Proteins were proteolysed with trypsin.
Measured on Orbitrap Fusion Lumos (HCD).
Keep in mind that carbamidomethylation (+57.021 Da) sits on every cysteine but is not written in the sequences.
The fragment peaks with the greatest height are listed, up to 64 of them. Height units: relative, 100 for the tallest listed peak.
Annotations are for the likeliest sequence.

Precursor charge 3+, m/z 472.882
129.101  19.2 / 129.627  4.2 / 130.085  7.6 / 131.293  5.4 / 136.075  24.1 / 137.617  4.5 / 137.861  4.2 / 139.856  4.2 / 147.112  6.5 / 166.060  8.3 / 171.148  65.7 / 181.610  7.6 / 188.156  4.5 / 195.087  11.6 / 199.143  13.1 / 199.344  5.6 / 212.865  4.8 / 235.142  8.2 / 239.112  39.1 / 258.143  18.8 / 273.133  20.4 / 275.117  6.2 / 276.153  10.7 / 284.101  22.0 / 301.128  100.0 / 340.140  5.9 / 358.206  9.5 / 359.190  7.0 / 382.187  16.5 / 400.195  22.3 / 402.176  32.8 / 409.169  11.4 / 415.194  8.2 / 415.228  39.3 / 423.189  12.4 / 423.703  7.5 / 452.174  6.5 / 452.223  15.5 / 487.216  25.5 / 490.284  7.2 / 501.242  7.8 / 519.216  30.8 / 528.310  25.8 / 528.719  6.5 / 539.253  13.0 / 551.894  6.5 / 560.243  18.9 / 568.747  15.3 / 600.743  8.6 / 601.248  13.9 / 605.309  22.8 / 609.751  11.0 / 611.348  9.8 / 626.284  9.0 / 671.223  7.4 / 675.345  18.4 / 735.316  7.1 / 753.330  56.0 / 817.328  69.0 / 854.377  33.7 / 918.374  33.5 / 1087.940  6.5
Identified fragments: y1 at 147.112, y2 at 276.153, y3 at 423.189, y4 at 560.243, y6 at 817.328, y6++ at 409.169, y7 at 918.374, y9++ at 609.751, b2 at 199.143, y1-H2O at 129.101, y1-NH3 at 130.085, y2-H2O at 258.143, y3-CH4SO at 359.190, y6-CH4SO at 753.330, y7-CH4SO at 854.377, y8-H2O++ at 519.216, y9-H2O++ at 600.743, a2 at 171.148, int(VYH) at 400.195, int(YHT) at 402.176, int(VYHT) at 501.242, int(PCHM[Oxidation]E) at 671.223, Y immonium at 136.075
ID: VVYHTPCHM[Oxidation]EK
Assignment confidence: 99%
PTMs: oxidation on M9
Formula: C61H93N17O18S2
Calculated mass: 1415.6326 Da
Bonds covered: 7 of 10
Neutral mass: 1415.624 Da